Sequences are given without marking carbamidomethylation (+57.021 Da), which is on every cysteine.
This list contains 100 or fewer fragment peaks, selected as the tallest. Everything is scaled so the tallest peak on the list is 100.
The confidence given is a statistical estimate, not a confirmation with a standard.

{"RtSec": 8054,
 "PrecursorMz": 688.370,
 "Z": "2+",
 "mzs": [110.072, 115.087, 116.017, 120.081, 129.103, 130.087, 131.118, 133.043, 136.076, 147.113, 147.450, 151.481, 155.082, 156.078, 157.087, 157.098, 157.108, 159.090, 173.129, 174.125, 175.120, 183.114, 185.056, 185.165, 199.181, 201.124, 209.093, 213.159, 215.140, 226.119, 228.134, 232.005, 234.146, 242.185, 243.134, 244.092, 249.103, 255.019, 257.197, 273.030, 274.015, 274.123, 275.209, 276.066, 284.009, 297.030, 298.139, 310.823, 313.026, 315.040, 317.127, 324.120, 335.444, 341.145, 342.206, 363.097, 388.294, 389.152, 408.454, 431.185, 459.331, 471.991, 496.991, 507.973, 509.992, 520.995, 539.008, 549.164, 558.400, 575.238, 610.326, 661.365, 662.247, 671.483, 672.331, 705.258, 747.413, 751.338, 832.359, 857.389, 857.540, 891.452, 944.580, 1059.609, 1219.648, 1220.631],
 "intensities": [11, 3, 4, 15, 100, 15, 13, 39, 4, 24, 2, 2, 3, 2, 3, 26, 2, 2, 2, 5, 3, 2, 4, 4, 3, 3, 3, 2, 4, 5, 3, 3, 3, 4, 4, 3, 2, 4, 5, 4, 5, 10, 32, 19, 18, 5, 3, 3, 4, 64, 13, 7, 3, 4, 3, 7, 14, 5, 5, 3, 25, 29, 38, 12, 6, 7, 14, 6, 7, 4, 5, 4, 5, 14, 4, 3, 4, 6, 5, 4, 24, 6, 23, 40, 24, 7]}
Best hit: (carb)-LCDSGELVAIKK
Reliability: very strong
Calculated monoisotopic mass: 1374.7177 Da | Explained intensity: 51% | Protein: Glycogen synthase kinase-3 beta (GSK3B, P49841) | Location: 75-86 | Taxon: Homo sapiens | Measured neutral mass: 1374.725 Da | Order taken from the database: S4-E6
Fragment ions: 147.113 [y1]; 275.209 [y2]; 388.294 [y3]; 459.331 [y4]; 558.400 [y5]; 671.483 [y6]; 944.580 [y9]; 1059.609 [y10]; 1219.648 [y11]; 610.326 [y11^2]; 157.098 [b1]; 317.127 [b2]; 705.258 [b6]; 130.087 [y1-17]; 257.197 [y2-18]; 129.103 [a1]; 185.165 [internal-LV-28]; 213.159 [internal-LV]; 215.140 [internal-EL-28]; 242.185 [internal-IK]; 243.134 [internal-EL]; 276.066 [internal-CD]; 342.206 [internal-ELV]; 363.097 [internal-CDS]; 133.043 [imm C(cam)]

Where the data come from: Sample from Homo sapiens. Protein digestion was performed with trypsin. The method of fragmentation was HCD.